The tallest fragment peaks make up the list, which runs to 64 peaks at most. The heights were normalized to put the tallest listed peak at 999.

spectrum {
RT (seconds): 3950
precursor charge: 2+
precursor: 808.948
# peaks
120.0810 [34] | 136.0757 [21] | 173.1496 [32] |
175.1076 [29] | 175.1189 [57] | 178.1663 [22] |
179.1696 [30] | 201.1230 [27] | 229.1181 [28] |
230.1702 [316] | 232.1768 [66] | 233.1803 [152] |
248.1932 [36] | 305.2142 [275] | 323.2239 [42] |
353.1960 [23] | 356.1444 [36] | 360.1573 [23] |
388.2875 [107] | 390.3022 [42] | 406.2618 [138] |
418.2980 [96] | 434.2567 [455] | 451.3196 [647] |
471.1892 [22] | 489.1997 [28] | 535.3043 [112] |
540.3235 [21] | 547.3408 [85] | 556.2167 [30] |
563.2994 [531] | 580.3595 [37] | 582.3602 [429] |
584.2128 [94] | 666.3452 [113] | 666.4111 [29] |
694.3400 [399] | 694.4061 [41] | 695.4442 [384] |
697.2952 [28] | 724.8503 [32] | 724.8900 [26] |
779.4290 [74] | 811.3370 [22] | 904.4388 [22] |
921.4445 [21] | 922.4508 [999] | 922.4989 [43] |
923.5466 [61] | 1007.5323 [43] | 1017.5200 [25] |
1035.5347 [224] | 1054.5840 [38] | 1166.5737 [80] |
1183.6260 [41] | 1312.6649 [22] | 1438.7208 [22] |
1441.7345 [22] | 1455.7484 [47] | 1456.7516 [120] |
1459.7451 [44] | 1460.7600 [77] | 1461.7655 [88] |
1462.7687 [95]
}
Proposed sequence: [TMTpro]-EEMLDIMK[TMTpro] (99%)
PTMs: a TMTpro tag on the N-terminus and a TMTpro tag on K8
Theoretical neutral mass: 1615.8810 Da
Intensity explained: 68%
Backbone bonds with an ion: 6 of 7
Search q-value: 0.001
Neutral mass: 1615.881 Da
Peak labels: 201.1230 (int. LD-CO), 229.1181 (int. LD), 305.2142 (intact tag), 360.1573 (int. MLD), 406.2618 (a1), 434.2567 (b1), 451.3196 (y1), 489.1997 (int. EMLD), 535.3043 (a2), 563.2994 (b2), 582.3602 (y2), 666.3452 (a3), 694.3400 (b3), 695.4442 (y3), 904.4388 (b5-H2O), 922.4508 (b5), 923.5466 (y5), 1017.5200 (b6-H2O), 1035.5347 (b6), 1166.5737 (b7)

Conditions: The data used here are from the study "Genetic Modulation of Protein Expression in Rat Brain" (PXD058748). Organism of origin: Rattus norvegicus. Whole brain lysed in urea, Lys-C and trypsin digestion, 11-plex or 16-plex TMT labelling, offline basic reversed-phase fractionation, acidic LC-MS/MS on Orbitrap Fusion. Sample conditions: material: whole brain. The peptides result from digestion with trypsin. Instrument = Orbitrap Fusion; fragmentation = HCD.